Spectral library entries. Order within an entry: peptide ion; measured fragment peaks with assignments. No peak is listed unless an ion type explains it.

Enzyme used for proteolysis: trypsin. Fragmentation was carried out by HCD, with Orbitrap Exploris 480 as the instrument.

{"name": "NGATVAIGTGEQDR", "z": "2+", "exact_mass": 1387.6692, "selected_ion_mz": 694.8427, "mz": [102.0558, 157.1345, 172.0728, 175.1194, 185.1296, 215.1153, 226.0839, 243.1105, 272.1635, 326.1475, 327.1356, 329.1865, 344.1586, 425.2173, 443.2293, 496.2531, 497.2399, 514.2626, 604.2744, 609.3409, 685.8339, 686.3365, 705.3218, 744.3380, 762.3419, 857.4244, 875.4280, 928.4530, 946.4645, 1045.5331, 1146.5812], "int": [4, 35, 19, 12, 13, 6, 5, 26, 3, 29, 3, 3, 19, 17, 5, 11, 10, 9, 13, 4, 4, 5, 13, 7, 96, 3, 60, 4, 100, 36, 37], "ann": ["imm E", "internal AI-CO", "b2", "y1", "internal AI", "a3", "b3-NH3", "b3", "internal ATV", "b4-H2O", "b4-NH3", "internal GATV", "b4", "b5-H2O", "b5", "b6-H2O", "b6-NH3", "b6", "y5", "b7-H2O", "prec-H2O++", "prec-NH3++", "y6", "y7-H2O", "y7", "y8-H2O", "y8", "y9-H2O", "y9", "y10", "y11"]}
Estimated probability: 0.99

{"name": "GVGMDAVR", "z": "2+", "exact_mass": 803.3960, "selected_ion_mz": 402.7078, "mz": [104.0531, 129.1030, 157.0979, 158.0930, 175.1200, 186.1247, 214.1186, 257.1622, 274.1884, 345.2269, 375.1326, 393.7004, 460.2544, 591.2939, 648.3165], "int": [10, 99, 16, 4, 39, 4, 7, 4, 3, 16, 4, 8, 22, 6, 100], "ann": ["imm M", "a2", "b2", "y1-NH3", "y1", "a3", "b3", "y2-NH3", "y2", "y3", "internal GMDA", "prec-H2O++", "y4", "y5", "y6"]}
Estimated probability: 0.99

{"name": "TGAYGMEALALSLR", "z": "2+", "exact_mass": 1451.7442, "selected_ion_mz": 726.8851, "mz": [102.0559, 104.0537, 131.0826, 136.0765, 159.0775, 175.1204, 212.1050, 230.1152, 288.2055, 292.1306, 375.2365, 422.2071, 432.1898, 450.1992, 488.3236, 559.3605, 563.2313, 581.2386, 672.4446, 717.8830, 743.4826, 763.3167, 781.3172, 854.5145, 872.5261, 1003.5667, 1042.5836, 1060.5892, 1223.6550], "int": [3, 6, 5, 39, 33, 8, 3, 43, 3, 5, 13, 4, 7, 4, 12, 38, 4, 3, 23, 6, 44, 3, 3, 3, 51, 29, 4, 100, 29], "ann": ["imm E", "imm M", "a2", "imm Y", "b2", "y1", "b3-H2O", "b3", "y2", "internal GAY", "y3", "a5", "b5-H2O", "b5", "y4", "y5", "b6-H2O", "b6", "y6", "prec-H2O++", "y7", "b8-H2O", "b8", "y8-H2O", "y8", "y9", "y10-H2O", "y10", "y11"]}
Estimated probability: 0.99

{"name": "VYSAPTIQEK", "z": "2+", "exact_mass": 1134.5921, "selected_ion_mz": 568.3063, "mz": [129.1029, 136.0763, 147.1131, 235.1453, 263.1394, 332.1613, 350.1742, 358.2048, 387.1906, 404.2163, 517.3006, 715.4014, 786.4459, 855.4623, 856.4350, 873.4719, 1036.5438], "int": [35, 100, 5, 71, 23, 20, 8, 16, 5, 11, 8, 79, 18, 5, 5, 85, 11], "ann": ["y1-H2O", "imm Y", "y1", "a2", "b2", "b3-H2O", "b3", "y6++", "y3-NH3", "y3", "y4", "y6", "y7", "y8-H2O", "y8-NH3", "y8", "y9"]}
Estimated probability: 0.99